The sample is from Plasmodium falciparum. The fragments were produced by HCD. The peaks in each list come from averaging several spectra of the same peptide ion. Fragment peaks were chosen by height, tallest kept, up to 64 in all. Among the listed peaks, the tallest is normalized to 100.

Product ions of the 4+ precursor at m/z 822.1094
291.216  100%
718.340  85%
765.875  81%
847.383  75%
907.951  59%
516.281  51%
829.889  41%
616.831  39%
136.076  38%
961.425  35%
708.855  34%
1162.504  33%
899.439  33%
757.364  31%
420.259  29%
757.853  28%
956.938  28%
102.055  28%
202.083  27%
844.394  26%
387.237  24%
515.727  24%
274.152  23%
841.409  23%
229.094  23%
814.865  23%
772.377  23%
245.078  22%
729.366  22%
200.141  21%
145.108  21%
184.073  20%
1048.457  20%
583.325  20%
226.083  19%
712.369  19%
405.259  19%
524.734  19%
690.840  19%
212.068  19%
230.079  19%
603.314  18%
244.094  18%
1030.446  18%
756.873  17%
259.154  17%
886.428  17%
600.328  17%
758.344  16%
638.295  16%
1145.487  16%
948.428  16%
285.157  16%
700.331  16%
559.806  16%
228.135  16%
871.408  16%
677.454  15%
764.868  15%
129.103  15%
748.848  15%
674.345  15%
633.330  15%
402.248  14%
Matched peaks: 291.22 y1; 677.45 y3; 274.15 b1; 387.24 b2; 516.28 b3; 603.31 b4; 718.34 b5; 847.38 b6; 961.43 b7; 1048.46 b8; 1162.50 b9; 559.81 y7-H3PO4(2+); 616.83 y8-H3PO4(2+); 674.35 y9-H3PO4(2+); 814.87 y11-H3PO4(2+); 871.41 y12-H3PO4(2+); 956.94 y14-H3PO4(2+); 700.33 b5-H2O; 1030.45 b8-H2O; 184.07 int(NS-H2O); 200.14 int(NI-CO); 202.08 int(NS); 226.08 int(EN-H2O); 228.14 int(NI); 230.08 int(DN); 244.09 int(EN); 245.08 int(DE); 285.16 int(NIG); 102.06 imm E; 145.11 whole tag
Candidate sequences:
  (itraq4)-EIESDENSNIGNINS(ph)DNS(ph)NEENK(itraq4)K(itraq4) (99%)
Calculated monoisotopic mass: 3284.4085 Da; Share of listed intensity explained: 51%; Backbone bonds with an ion: 11 of 23; Stretches of unproven order: I10-E21, N22-K23